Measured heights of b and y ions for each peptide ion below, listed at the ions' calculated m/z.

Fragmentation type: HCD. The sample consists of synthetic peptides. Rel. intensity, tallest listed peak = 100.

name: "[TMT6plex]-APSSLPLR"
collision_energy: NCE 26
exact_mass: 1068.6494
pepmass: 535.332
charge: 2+
productMz: [175.119,301.207,385.256,398.260,485.292,498.340,572.324,585.372,672.404,685.408,769.457,782.461,895.545]
ab: [50,84,6,2,2,2,11,2,3,58,100,3,35]
label: ["y1","b1","y3","b2","b3","y4","b4","y5","y6","b5","y7","b6","b7"]

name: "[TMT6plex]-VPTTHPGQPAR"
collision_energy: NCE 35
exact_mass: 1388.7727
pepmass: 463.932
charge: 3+
productMz: [172.108,175.119,313.174,329.239,343.209,381.704,383.226,460.264,471.267,524.293,527.339,528.289,531.278,625.342,628.387,762.401,765.446]
ab: [1,11,27,44,20,3,4,2,7,5,13,29,4,100,44,2,7]
label: ["y3^2","y1","y6^2","b1","y3","y7^2","b5^2","b7^2","y4","b8^2","b3","y5","y10^2","y6","b4","y7","b5"]

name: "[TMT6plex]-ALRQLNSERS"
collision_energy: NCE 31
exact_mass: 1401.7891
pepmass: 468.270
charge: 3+
productMz: [106.050,262.151,285.700,301.207,349.729,353.180,391.194,406.271,414.291,463.293,478.226,506.809,551.802,570.393,571.330,592.269,705.353,833.411]
ab: [14,38,71,16,14,5,6,11,24,30,41,29,10,11,100,66,23,23]
label: ["y1","y2","b3^2","b1","b4^2","y6^2","y3","b5^2","b2","b6^2","y4","b7^2","y9^2","b3","b8^2","y5","y6","y7"]

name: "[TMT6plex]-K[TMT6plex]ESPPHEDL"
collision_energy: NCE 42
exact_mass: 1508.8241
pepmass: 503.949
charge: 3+
productMz: [132.102,247.129,294.218,358.739,402.255,450.781,499.308,567.837]
ab: [3,2,2,12,100,5,2,2]
label: ["y1","y2","b1^2","b2^2","b3^2","b4^2","b5^2","b6^2"]

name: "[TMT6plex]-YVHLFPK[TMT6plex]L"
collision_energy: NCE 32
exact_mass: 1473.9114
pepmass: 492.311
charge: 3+
productMz: [132.102,293.710,315.184,367.244,371.726,393.234,445.260,489.360,492.302,586.413,629.361,733.481,742.445,846.565,889.513]
ab: [1,16,100,5,36,7,6,11,46,86,48,18,7,2,2]
label: ["y1","y3^2","b3^2","y4^2","b4^2","b1","b5^2","y2","b2","y3","b3","y4","b4","y5","b5"]

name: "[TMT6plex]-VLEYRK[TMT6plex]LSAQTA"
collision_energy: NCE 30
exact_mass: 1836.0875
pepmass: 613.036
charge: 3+
productMz: [191.103,319.161,329.239,445.768,571.365,633.872,698.393,724.456,754.935,759.974,947.572]
ab: [11,2,8,2,49,100,1,1,9,2,1]
label: ["y2","y3","b1","b5^2","b3","y9^2","y10^2","b8^2","y11^2","b9^2","y7"]

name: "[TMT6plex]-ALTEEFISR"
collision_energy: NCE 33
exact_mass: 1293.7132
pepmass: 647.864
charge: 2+
productMz: [175.119,262.151,301.207,375.235,414.291,515.339,522.303,644.382,651.346,773.424,780.389,881.436,920.493,994.520,1033.577,1120.609]
ab: [100,14,71,8,41,17,56,47,36,86,9,25,61,32,24,15]
label: ["y1","y2","b1","y3","b2","b3","y4","b4","y5","b5","y6","y7","b6","y8","b7","b8"]

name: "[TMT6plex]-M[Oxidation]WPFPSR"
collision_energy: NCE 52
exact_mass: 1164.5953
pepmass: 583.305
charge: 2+
productMz: [175.119,262.151,359.204,377.206,506.272,563.285,603.325,789.404]
ab: [100,8,44,28,10,9,31,6]
label: ["y1","y2","y3","b1","y4","b2","y5","y6"]

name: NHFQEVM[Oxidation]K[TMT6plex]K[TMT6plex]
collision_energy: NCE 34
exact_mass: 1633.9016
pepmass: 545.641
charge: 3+
productMz: [252.109,367.270,376.276,399.178,440.788,490.322,527.236,554.844,618.873,656.279,692.407]
ab: [75,3,9,20,4,18,8,23,60,5,100]
label: ["b2","y2^2","y1","b3","y3^2","y4^2","b4","y5^2","y6^2","b5","y7^2"]